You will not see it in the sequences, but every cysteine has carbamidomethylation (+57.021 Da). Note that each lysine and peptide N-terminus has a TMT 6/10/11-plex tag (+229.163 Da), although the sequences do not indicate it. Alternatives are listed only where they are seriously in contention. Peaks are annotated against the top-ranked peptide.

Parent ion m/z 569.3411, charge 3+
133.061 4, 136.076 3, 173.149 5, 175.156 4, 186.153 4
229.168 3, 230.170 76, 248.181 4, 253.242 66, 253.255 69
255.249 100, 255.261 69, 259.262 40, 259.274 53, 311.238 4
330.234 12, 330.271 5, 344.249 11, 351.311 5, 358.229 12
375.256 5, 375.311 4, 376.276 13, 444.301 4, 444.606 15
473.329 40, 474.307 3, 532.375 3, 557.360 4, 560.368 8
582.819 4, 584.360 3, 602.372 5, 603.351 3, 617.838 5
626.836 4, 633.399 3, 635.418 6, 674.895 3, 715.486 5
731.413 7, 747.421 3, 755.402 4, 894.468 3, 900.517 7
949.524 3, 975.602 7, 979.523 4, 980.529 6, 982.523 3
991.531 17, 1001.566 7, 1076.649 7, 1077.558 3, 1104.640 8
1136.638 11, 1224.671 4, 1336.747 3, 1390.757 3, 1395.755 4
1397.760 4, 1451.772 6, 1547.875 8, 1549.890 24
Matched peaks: 376.276: y1, 473.329: y2, 602.372: y3, 731.413: y4, 894.468: y5, 991.531: y6, 674.895: y7++, 358.229: b1, 715.486: b2, 975.602: b4, 1104.640: b5, 584.360: y3-H2O, 330.234: a1, 1076.649: a5, 136.076: immonium Y, 230.170: tag ion
Match: QKPYEEPK
Posterior probability: 0.99
Modifications: only the fixed ones; Molecular formula: C70[13C]12H131N14[15N]3O21; Monoisotopic mass: 1705.0019 Da; Error: -0.3 ppm; Explained intensity: 26%; Bonds covered: 7 of 7; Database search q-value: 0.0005; Organism: Mytilus galloprovincialis; Observed mass: 1705.001 Da

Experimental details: Taxon: Mytilus galloprovincialis. Sample conditions: material: oocytes; multiplexed conditions: seawater control, DMSO 1.5 M, ethylene glycol 1.5 M, each cryoprotectant with flash freezing or monitored slow freezing; fraction: 4. Protein digestion was performed with trypsin. Run on LTQ Orbitrap Elite.